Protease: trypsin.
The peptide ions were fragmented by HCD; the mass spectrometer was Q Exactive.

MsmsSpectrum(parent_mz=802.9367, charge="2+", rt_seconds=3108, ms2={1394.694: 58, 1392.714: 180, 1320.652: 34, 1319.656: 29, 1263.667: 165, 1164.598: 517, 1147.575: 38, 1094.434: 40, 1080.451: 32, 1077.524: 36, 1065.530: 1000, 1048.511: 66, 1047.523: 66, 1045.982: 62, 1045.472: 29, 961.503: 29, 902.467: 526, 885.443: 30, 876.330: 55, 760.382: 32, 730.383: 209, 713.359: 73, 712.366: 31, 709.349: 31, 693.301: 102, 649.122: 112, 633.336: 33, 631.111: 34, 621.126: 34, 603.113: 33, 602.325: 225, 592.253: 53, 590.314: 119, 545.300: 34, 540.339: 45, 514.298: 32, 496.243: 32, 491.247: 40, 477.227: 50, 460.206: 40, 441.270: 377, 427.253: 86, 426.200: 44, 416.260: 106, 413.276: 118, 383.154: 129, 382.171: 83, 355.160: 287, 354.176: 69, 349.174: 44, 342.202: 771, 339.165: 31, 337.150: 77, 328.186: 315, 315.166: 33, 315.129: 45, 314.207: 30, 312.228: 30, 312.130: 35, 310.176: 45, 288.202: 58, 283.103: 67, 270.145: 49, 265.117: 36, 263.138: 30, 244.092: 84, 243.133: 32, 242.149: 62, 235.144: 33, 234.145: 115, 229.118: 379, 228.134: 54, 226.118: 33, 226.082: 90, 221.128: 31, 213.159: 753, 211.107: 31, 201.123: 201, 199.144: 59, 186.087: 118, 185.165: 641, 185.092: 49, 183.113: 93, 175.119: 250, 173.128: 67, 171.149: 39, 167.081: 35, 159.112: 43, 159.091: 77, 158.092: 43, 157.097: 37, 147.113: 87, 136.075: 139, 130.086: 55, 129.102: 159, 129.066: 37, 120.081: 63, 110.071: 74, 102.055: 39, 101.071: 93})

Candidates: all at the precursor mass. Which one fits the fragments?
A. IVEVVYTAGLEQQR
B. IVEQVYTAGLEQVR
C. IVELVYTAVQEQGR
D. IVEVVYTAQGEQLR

D; IVEVVYTAQGEQLR. b and y ions with a match: 11 for A, 6 for B, 5 for C and 15 for D.

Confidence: near certain
Assignments: 101.071 [Imm-Q] | 102.055 [Imm-E] | 136.075 [Imm-Y] | 158.092 [y1-NH3+] | 171.149 [internal-VV-CO] | 175.119 [y1+] | 185.165 [a2+] | 186.087 [internal-QG] | 199.144 [internal-VV] | 201.123 [internal-VE-CO] | 211.107 [internal-VE-H2O] | 213.159 [b2+] | 229.118 [internal-VE] | 235.144 [internal-VY-CO] | 242.149 [internal-QL] | 263.138 [internal-VY] | 265.117 [internal-YT] | 288.202 [y2+] | 310.176 [internal-VEV-H2O] | 314.207 [a3+] | 315.129 [internal-QGE] | 328.186 [internal-VEV] | 342.202 [b3+] | 413.276 [a4+] | 416.260 [y3+] | 427.253 [internal-VEVV] | 441.270 [b4+] | 491.247 [internal-EVVY] | 540.339 [b5+] | 545.300 [y4+] | 602.325 [y5+] | 712.366 [y6-H2O+] | 713.359 [y6-NH3+] | 730.383 [y6+] | 885.443 [y8-NH3+] | 902.467 [y8+] | 1047.523 [y9-H2O+] | 1048.511 [y9-NH3+] | 1065.530 [y9+] | 1147.575 [y10-NH3+] | 1164.598 [y10+] | 1263.667 [y11+] | 1392.714 [y12+]